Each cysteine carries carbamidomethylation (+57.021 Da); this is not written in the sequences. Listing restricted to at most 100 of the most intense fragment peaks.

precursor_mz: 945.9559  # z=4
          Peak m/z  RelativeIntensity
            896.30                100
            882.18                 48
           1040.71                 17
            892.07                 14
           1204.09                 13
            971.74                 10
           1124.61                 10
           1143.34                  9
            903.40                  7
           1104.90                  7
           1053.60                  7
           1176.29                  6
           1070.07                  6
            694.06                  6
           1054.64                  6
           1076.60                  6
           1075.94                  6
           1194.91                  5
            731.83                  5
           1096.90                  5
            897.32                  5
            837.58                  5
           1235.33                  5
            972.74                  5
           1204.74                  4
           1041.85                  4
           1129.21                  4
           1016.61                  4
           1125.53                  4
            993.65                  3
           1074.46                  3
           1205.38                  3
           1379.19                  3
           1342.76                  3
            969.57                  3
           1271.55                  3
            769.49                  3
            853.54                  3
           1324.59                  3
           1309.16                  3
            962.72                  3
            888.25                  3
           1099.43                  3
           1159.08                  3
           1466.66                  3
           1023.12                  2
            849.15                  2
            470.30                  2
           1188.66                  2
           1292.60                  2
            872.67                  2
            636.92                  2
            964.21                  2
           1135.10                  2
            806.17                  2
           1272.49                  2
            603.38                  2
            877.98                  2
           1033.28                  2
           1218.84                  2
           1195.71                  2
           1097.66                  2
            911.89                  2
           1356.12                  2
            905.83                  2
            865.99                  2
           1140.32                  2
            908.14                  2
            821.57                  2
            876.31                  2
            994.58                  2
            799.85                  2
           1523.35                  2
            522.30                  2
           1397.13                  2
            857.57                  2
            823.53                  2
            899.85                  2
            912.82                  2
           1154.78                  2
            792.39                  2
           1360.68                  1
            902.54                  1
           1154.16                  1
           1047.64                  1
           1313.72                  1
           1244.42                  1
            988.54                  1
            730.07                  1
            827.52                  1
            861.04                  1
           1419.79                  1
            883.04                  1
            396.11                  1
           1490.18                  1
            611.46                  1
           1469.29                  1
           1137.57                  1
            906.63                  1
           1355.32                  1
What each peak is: 872.67 [y8], 1074.46 [y10 +SD], 971.74 [y17++], 1040.71 [y18++ +H], 1235.33 [y21++ +YLI], 1143.34 [y31+++], 969.57 [y9-H2O], 1124.61 [b12-H2O]
Putative IDs:
- SLGPNSCSANGPGLYLIHGPN[+0.9840]LYCYSDVEKLNAAK (80%)
Observed mass: 3779.794 Da

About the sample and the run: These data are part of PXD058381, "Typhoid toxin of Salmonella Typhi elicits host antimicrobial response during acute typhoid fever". The sample was sourced from Homo sapiens. Sample conditions: material: blood plasma, immunodepleted of 14 abundant proteins. The digest was prepared with trypsin. Instrument used: LTQ Orbitrap Elite. Fragmentation used: CID. Fragment tolerance: 0.5 m/z.